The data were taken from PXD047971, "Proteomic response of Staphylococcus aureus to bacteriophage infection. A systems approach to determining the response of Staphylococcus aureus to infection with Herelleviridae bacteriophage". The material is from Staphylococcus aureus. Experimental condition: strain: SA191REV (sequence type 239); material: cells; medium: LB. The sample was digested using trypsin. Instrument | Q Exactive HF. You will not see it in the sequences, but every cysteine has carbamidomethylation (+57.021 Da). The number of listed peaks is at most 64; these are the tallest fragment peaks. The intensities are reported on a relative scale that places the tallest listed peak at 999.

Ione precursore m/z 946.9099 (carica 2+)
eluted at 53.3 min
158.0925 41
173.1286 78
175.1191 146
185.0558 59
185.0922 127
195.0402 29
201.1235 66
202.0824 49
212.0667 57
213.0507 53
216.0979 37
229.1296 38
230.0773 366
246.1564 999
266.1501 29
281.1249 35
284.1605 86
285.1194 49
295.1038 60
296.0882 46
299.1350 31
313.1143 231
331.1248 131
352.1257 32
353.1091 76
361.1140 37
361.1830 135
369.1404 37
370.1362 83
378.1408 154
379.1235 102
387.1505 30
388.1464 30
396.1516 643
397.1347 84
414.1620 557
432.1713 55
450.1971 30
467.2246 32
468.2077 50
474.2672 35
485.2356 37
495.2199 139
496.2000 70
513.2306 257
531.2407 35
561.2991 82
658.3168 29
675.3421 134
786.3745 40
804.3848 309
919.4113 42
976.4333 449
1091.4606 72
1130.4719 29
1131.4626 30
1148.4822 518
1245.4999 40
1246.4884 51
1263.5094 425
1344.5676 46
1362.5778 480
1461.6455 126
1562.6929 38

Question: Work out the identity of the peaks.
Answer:
y1 175.1191
y2 246.1564
y3 361.1830
y4 474.2672
y5 561.2991
y6 675.3421
y7 804.3848
y8 919.4113
y9 976.4333
y10 1091.4606
y11 1148.4822
y12 1263.5094
y13 1362.5778
y14 1461.6455
y15 1562.6929
b2 230.0773
b3 331.1248
b4 432.1713
b5 531.2407
y1-NH3 158.0925
y2-NH3 229.1296
y6-NH3 658.3168
y7-H2O 786.3745
y11-H2O 1130.4719
y11-NH3 1131.4626
y12-H2O 1245.4999
y12-NH3 1246.4884
y13-H2O 1344.5676
b2-H2O 212.0667
b2-NH3 213.0507
b3-H2O 313.1143
b4-H2O 414.1620
b5-H2O 513.2306
a2 202.0824
internal TV-CO 173.1286
internal TV 201.1235
internal NT 216.0979
internal VDGD 387.1505

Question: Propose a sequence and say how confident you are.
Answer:
  DNTTVVDGDGDENSIDAR: 99%

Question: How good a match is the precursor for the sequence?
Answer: The expected m/z is 946.9089, making the error +1.1 ppm.